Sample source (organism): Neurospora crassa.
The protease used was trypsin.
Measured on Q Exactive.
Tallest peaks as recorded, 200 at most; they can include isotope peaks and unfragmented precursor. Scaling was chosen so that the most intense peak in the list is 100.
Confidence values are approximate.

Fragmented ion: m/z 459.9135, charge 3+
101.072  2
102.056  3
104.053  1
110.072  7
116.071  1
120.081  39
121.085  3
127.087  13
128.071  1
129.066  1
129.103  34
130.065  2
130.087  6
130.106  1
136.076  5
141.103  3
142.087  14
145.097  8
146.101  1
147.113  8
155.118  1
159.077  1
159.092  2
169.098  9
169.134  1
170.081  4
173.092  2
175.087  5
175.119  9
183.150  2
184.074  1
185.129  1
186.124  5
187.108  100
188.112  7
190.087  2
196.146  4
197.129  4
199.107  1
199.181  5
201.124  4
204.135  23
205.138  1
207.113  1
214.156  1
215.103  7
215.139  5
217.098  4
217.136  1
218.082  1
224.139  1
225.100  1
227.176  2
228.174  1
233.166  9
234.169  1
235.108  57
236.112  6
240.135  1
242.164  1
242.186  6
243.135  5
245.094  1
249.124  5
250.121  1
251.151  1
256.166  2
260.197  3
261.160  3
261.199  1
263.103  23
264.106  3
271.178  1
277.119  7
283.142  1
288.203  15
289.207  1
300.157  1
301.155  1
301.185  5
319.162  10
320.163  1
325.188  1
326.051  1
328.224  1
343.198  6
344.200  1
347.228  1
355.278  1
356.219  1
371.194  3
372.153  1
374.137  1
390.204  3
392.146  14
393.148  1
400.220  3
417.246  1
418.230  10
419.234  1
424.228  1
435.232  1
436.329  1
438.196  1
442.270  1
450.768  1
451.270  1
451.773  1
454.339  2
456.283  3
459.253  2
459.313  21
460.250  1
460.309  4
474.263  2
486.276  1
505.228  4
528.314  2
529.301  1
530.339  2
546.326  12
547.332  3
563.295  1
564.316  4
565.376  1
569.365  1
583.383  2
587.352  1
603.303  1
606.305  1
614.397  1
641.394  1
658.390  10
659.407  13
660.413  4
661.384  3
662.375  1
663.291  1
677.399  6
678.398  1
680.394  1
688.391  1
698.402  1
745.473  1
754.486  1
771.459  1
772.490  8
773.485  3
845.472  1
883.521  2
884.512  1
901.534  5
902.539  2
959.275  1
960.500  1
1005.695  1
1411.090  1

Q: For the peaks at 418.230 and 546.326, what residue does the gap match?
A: Taking the difference yields 128.096, in agreement with lysine (K), residue mass 128.095.

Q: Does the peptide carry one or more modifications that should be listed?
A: No, none.

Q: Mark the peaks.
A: y1 at 147.113, y2 at 204.135, y3 at 319.162, y4 at 418.230, y5 at 546.326, y6 at 659.407, y7 at 772.490, y8 at 901.534, b2 at 215.103, b8 at 960.500, y1-H2O at 129.103, y1-NH3 at 130.087, y2-H2O at 186.124, y4-H2O at 400.220, y5-H2O at 528.314, y5-NH3 at 529.301, y6-H2O at 641.394, y7-H2O at 754.486, y8-H2O at 883.521, y8-NH3 at 884.512, y8-H2O++ at 442.270, a2 at 187.108, internal-KVD at 343.198, internal-ELI at 356.219, internal-DFE-H2O at 374.137, internal-FEL at 390.204, internal-DFE at 392.146, internal-LIKV at 454.339, internal-IKVD at 456.283, internal-DFEL at 505.228, Imm-E at 102.056, Imm-F at 120.081, Imm-F isotope at 121.085, y1-H2O isotope at 130.106, a2 isotope at 188.112, y2 isotope at 205.138, y3 isotope at 320.163, internal-KVD isotope at 344.200, internal-DFE isotope at 393.148, y4 isotope at 419.234, y5 isotope at 547.332, y6 isotope at 660.413, y8 isotope at 902.539

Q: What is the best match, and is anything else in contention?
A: DVDFELIKVDGK [99%]

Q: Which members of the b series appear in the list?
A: b2 and b8.